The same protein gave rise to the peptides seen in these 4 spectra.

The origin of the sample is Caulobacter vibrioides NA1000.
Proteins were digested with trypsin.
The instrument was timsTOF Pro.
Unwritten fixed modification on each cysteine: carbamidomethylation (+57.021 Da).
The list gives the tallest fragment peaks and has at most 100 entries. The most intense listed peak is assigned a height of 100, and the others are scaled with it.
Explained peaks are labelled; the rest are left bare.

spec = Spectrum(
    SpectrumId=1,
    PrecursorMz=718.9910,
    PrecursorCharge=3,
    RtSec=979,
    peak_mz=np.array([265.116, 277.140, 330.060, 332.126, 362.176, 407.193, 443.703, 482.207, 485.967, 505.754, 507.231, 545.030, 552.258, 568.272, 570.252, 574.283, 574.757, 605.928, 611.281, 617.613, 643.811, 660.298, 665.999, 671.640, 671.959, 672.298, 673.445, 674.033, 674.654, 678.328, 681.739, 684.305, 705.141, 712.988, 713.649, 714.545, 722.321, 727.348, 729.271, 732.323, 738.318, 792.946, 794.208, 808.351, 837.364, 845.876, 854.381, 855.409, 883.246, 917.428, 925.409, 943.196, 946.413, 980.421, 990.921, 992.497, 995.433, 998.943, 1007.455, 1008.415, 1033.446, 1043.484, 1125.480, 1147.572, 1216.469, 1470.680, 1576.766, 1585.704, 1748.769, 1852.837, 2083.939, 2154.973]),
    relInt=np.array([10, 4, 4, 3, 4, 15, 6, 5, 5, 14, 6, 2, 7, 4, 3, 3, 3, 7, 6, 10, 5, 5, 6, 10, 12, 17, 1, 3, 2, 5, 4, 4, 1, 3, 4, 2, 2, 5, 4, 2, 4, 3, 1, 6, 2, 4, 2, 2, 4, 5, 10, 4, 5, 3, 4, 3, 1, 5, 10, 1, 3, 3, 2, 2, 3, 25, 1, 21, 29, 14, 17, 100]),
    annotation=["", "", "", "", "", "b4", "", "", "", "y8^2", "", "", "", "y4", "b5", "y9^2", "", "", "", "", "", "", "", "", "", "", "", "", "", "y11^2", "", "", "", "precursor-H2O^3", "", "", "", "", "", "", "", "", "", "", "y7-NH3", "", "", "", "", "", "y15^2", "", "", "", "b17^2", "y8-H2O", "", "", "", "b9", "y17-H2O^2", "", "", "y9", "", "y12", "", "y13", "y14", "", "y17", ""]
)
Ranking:
1. AAYTYDDAHHRQTGEYTR - 99%

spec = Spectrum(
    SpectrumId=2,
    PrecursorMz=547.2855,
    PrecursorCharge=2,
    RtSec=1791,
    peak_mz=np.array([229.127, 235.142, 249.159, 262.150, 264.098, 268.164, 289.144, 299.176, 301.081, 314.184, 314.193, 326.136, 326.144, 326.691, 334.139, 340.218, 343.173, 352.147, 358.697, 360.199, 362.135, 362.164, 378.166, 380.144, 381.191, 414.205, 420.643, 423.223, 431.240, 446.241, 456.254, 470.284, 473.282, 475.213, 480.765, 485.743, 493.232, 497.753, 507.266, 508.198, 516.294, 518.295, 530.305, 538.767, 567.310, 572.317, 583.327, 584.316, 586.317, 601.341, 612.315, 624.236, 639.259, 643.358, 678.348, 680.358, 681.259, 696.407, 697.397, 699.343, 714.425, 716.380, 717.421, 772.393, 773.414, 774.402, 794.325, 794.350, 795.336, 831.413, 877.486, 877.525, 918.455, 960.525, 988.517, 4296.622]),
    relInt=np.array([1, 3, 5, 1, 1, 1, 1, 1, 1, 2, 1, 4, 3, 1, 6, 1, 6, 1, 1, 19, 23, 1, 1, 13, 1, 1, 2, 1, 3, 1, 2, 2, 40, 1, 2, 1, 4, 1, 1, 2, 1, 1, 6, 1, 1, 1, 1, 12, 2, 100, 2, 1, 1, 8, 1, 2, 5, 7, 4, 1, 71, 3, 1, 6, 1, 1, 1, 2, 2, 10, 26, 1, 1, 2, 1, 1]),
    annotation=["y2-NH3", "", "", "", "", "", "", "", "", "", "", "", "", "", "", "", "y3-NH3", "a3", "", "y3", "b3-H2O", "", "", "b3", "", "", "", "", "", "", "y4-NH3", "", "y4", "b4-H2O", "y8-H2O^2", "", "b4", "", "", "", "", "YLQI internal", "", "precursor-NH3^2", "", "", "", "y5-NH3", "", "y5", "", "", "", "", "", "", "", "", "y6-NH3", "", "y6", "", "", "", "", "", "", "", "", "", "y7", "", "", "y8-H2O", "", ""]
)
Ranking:
1. DTYLQINAR - 99%

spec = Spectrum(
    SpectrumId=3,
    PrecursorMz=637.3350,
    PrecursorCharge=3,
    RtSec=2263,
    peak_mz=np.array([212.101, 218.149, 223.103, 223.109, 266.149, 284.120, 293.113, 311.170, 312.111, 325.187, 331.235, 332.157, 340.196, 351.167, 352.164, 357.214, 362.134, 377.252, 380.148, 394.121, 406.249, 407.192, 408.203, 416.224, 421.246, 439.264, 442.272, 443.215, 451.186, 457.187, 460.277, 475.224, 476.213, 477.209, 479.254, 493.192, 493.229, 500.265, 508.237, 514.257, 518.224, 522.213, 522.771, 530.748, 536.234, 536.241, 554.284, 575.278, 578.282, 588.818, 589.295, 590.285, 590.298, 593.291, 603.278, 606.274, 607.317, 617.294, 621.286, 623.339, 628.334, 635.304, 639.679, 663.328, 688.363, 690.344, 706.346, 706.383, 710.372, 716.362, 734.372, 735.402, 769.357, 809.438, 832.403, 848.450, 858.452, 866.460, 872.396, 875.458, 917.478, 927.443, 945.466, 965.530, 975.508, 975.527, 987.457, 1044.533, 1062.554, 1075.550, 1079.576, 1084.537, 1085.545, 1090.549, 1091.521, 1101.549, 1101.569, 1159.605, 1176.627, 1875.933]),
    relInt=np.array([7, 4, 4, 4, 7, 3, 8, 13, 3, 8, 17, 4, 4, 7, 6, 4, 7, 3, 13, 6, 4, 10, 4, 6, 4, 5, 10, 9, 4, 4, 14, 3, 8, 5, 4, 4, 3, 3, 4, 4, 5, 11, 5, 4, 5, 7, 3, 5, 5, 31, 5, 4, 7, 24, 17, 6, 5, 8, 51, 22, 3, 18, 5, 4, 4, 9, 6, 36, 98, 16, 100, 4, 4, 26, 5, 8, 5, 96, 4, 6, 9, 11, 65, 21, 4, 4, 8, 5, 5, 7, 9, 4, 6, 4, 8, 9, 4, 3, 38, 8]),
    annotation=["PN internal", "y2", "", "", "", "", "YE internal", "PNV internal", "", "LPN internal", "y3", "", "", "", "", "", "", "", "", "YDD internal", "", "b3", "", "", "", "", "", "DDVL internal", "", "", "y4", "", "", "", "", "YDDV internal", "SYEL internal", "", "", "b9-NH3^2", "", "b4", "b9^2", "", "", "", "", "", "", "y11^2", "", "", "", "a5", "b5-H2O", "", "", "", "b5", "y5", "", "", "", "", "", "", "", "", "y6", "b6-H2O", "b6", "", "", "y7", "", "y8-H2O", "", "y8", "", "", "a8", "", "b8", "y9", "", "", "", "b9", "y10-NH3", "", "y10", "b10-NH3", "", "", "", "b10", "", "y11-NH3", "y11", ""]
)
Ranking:
1. KYDDVLPNVGVSYELAK - 99%

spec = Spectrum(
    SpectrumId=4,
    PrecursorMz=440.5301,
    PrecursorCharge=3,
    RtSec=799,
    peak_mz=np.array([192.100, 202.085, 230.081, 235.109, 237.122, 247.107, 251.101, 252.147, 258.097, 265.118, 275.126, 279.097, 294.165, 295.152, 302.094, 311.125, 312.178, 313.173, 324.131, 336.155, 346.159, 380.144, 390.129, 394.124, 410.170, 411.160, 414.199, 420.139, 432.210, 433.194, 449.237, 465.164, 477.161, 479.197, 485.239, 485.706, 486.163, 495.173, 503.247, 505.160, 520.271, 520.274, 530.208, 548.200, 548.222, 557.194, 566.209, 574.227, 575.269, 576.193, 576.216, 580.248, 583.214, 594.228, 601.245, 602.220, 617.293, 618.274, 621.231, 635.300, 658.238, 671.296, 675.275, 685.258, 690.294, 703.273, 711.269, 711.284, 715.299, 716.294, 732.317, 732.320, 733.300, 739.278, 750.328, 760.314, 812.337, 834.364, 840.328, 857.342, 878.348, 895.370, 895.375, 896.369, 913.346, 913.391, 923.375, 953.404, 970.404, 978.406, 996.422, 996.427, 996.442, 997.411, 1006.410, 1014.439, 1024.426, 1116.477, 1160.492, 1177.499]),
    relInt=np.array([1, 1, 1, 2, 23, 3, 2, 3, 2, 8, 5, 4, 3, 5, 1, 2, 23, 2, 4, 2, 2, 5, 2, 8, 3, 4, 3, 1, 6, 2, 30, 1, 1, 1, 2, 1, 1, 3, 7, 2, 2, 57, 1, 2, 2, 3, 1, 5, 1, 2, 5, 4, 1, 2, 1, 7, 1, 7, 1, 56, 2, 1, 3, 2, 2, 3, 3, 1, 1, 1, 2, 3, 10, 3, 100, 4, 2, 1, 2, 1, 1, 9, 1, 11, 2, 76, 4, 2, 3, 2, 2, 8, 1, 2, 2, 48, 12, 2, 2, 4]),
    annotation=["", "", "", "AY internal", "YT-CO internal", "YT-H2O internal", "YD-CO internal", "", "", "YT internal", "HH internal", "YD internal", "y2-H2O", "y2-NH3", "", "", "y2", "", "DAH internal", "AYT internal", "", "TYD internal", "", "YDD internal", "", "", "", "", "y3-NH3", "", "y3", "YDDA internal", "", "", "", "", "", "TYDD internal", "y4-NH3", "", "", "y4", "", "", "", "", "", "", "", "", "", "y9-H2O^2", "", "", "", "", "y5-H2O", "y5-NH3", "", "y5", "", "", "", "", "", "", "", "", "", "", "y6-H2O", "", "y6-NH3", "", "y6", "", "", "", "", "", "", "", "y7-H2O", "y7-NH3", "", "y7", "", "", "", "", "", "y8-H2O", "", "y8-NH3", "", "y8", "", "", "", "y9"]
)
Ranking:
1. AAYTYDDAHHR - 99%

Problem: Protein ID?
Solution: TonB-dependent receptor (CCNA_00210, A0A0H3C4Q2).

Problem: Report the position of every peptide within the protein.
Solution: AAYTYDDAHHR (407-417), AAYTYDDAHHRQTGEYTR (407-424), KYDDVLPNVGVSYELAK (548-564), DTYLQINAR (758-766).

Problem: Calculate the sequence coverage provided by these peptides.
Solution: A total of 44 of 803 residues (5%).